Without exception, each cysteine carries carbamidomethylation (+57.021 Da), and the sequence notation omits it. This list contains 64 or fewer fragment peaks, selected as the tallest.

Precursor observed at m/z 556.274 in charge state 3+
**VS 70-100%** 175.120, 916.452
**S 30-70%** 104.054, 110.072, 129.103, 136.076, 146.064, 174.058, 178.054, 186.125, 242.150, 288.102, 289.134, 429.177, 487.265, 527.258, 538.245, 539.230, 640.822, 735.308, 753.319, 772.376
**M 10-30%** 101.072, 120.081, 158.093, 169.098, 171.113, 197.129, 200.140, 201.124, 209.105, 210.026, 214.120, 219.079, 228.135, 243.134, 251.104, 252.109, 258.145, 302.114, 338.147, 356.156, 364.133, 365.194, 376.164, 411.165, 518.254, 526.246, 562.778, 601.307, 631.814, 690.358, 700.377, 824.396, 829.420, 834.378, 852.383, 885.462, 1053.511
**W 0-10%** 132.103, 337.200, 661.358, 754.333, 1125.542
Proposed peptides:
  (ac)-MNVGVAHSEVNPNTR - 90%
PTMs: acetylation on the N-terminus
Molecular formula: C68H111N23O24S
Intensity explained: 49%
Cleavages seen: 11 of 14
Annotation:
175.120: y(1)+
487.265: y(4)+
601.307: y(5)+
700.377: y(6)+
829.420: y(7)+
916.452: y(8)+
1053.511: y(9)+
527.258: y(9)++
562.778: y(10)++
640.822: y(12)++
690.358: y(13)++
174.058: b(1)+
288.102: b(2)+
158.093: y(1)-NH3+
518.254: y(9)-H2O++
631.814: y(12)-H2O++
146.064: a(1)+
171.113: int(VA)
186.125: int(NV-CO)
209.105: int(AH)
214.120: int(NV)
228.135: int(GVA)
365.194: int(GVAH)
104.054: imm. M
110.072: imm. H

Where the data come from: The sample was obtained from Homo sapiens. Sample details: strain: Huh7.5; material: hepatoma cells; treatment: transfected with eYFP-ATZ; extract: GFP-Trap pull-down of eYFP-ATZ. Enzymatic digestion was performed using trypsin. The spectra were recorded with HCD fragmentation.